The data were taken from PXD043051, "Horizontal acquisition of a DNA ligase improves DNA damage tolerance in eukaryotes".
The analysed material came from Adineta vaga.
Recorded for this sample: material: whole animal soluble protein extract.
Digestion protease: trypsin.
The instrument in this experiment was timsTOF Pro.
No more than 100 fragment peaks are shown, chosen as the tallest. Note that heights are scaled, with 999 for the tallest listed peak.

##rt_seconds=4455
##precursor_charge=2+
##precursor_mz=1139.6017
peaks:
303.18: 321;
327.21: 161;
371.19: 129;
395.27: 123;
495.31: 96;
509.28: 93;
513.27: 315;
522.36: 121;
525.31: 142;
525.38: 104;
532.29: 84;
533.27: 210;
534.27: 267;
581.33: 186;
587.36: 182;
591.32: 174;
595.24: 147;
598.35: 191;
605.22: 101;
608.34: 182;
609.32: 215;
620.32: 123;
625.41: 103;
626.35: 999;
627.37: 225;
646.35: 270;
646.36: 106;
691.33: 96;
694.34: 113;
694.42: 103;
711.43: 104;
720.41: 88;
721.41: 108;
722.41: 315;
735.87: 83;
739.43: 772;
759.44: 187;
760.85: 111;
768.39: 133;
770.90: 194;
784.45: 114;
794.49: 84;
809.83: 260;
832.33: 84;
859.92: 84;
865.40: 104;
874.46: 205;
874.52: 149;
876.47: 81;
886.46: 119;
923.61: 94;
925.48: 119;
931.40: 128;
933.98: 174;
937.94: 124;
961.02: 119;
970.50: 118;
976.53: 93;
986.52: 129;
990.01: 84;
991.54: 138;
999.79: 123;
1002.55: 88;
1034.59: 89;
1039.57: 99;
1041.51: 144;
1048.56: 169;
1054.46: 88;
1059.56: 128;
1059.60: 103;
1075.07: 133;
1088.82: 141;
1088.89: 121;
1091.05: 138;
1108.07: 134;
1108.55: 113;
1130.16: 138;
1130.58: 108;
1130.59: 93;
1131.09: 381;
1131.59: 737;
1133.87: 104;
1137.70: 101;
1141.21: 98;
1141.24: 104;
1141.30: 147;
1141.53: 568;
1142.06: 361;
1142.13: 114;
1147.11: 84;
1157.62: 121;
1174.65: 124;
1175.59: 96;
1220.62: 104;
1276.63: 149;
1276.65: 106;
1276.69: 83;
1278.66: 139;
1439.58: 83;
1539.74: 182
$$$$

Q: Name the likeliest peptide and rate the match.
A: EGLLNVIYTTDGKDIITEQR (0.99)

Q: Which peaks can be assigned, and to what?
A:
303.18: y2
509.28: b5-H2O
533.27: y4
608.34: b6-H2O
609.32: b6-NH3
626.35: b6
646.36: y5
721.41: b7-H2O
722.41: b7-NH3
739.43: b7
759.44: y6
874.46: y7
876.47: y15²⁺
986.52: b9-NH3
990.01: y17²⁺
1002.55: y8
1059.60: y9
1075.07: y19²⁺
1130.59: p-H2O²⁺
1131.09: p-NH3²⁺
1131.59: p-NH3²⁺ iso1
1276.65: b12
1539.74: y13

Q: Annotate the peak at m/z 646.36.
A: m/z 646.36 is labelled y5, which refers to the last 5 residues (ITEQR), charge 1+.

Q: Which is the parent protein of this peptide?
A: E3 UFM1-protein ligase 1 homolog (EDS130_LOCUS8840, A0A813YBW1, Adineta ricciae), residues 43 to 62; the same sequence is also encoded elsewhere (other genes: 7).

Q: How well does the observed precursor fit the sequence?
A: The calculated m/z equals 1139.5999; accordingly, the error equals +1.6 ppm.

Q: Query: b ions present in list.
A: b6, b7 and b12.